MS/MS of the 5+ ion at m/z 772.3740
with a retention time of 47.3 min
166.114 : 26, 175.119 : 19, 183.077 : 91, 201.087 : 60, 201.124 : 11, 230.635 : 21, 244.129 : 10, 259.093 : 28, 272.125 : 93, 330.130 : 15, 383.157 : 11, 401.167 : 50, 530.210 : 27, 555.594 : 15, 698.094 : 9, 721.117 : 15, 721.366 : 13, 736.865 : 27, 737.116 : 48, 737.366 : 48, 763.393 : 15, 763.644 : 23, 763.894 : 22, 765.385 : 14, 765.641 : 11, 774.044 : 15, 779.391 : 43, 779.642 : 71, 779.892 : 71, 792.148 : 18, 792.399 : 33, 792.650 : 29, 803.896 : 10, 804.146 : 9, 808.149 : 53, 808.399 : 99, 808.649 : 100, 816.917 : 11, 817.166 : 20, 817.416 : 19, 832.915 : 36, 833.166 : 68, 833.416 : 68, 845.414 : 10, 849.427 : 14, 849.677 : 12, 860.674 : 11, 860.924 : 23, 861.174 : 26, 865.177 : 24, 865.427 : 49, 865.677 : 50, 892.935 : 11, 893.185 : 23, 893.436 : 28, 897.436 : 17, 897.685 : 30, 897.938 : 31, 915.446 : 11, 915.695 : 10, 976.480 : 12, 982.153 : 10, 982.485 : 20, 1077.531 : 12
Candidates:
#1 [+42.0106]-SAAEEVDGLGVVRPHYGSVLDNERLTAEEM[+15.9949]DERR (prob. 0.90)
Mods: acetylation on the N-terminus and oxidation on M30
Mass error: +1.3 ppm
Matched intensity: 24%
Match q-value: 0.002
Residues the ladder does not order: S1-A2, V6-L9, G10-D21, N22-D31
Annotated peaks:
166.114 : 26 y2^2, 175.119 : 19 y1, 183.077 : 91 b2-H2O, 201.087 : 60 b2, 201.124 : 11 none, 230.635 : 21 y3^2, 244.129 : 10 a3, 259.093 : 28 none, 272.125 : 93 b3, 330.130 : 15 internal AEE, 383.157 : 11 b4-H2O, 401.167 : 50 b4, 530.210 : 27 b5, 555.594 : 15 y13^3, 698.094 : 9 none, 721.117 : 15 none, 721.366 : 13 none, 736.865 : 27 none, 737.116 : 48 none, 737.366 : 48 none, 763.393 : 15 none, 763.644 : 23 none, 763.894 : 22 none, 765.385 : 14 none, 765.641 : 11 none, 774.044 : 15 none, 779.391 : 43 none, 779.642 : 71 none, 779.892 : 71 none, 792.148 : 18 none, 792.399 : 33 none, 792.650 : 29 none, 803.896 : 10 none, 804.146 : 9 none, 808.149 : 53 none, 808.399 : 99 none, 808.649 : 100 none, 816.917 : 11 none, 817.166 : 20 none, 817.416 : 19 none, 832.915 : 36 none, 833.166 : 68 none, 833.416 : 68 none, 845.414 : 10 none, 849.427 : 14 none, 849.677 : 12 none, 860.674 : 11 none, 860.924 : 23 none, 861.174 : 26 none, 865.177 : 24 none, 865.427 : 49 none, 865.677 : 50 none, 892.935 : 11 none, 893.185 : 23 none, 893.436 : 28 none, 897.436 : 17 none, 897.685 : 30 none, 897.938 : 31 none, 915.446 : 11 none, 915.695 : 10 none, 976.480 : 12 none, 982.153 : 10 y25^3, 982.485 : 20 y25^3 isotope, 1077.531 : 12 none

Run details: Organism of origin: Rattus rattus. The protease used was trypsin. Fragment spectra were generated by HCD and measured on LTQ Orbitrap Velos.